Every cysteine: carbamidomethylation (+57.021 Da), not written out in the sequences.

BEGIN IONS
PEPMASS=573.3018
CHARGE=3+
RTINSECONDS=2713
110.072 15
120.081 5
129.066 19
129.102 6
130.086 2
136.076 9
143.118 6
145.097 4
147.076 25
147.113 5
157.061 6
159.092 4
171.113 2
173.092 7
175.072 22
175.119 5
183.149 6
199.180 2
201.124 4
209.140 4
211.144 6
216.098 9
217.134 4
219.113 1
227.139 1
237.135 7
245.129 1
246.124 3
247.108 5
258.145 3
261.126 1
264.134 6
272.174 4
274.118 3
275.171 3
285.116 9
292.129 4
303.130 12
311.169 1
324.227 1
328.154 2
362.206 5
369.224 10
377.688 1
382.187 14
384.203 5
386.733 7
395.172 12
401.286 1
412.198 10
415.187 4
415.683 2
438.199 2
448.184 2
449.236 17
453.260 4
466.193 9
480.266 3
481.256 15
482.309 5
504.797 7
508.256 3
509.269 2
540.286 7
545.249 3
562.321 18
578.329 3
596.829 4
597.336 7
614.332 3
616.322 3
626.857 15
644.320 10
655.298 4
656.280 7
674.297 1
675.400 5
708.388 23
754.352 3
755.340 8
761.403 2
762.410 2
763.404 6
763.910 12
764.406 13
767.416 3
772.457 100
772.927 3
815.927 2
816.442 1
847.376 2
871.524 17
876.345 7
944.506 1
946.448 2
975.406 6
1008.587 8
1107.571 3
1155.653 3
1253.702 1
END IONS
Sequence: SSQYPFHVPLLSSQK (99%)
Mods: none; Chemical formula: C79H120N20O23; Intensity explained: 71%; Bonds covered: 14 of 14; Protein: Lymphotoxin-alpha (LTA, P01374); Protein positions: 139-153; Order not shown by the fragments: none
Ion assignments: y1 (147.113) | y2 (275.171) | y3 (362.206) | y4 (449.236) | y5 (562.321) | y6 (675.400) | y7 (772.457) | y7++ (386.733) | y8 (871.524) | y9 (1008.587) | y9++ (504.797) | y10 (1155.653) | y10++ (578.329) | y11++ (626.857) | y12++ (708.388) | y14++ (815.927) | b2 (175.072) | b3 (303.130) | b4 (466.193) | b7 (847.376) | b8 (946.448) | y1-H2O (129.102) | y1-NH3 (130.086) | y2-NH3 (258.145) | y3-NH3++ (173.092) | y13-H2O++ (763.404) | y13-NH3++ (763.910) | b2-H2O (157.061) | b3-H2O (285.116) | b4-H2O (448.184) | b7-H2O++ (415.187) | b7-NH3++ (415.683) | a2 (147.076) | a4 (438.199) | int. PL-CO (183.149) | int. LS (201.124) | int. HV-CO (209.140) | int. PL (211.144) | int. SQ (216.098) | int. PF-CO (217.134) | int. HV (237.135) | int. PF (245.129) | int. YP (261.126) | int. QY-CO (264.134) | int. QY (292.129) | int. PLL (324.227) | int. PFH (382.187) | int. FHV (384.203) | int. PFHV (481.256) | int. YPFH (545.249) | imm(H) (110.072) | imm(F) (120.081) | imm(Y) (136.076) | y13-NH3++ 13C (764.406)

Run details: Organism of origin: Homo sapiens. The experiment used HCD for fragmentation.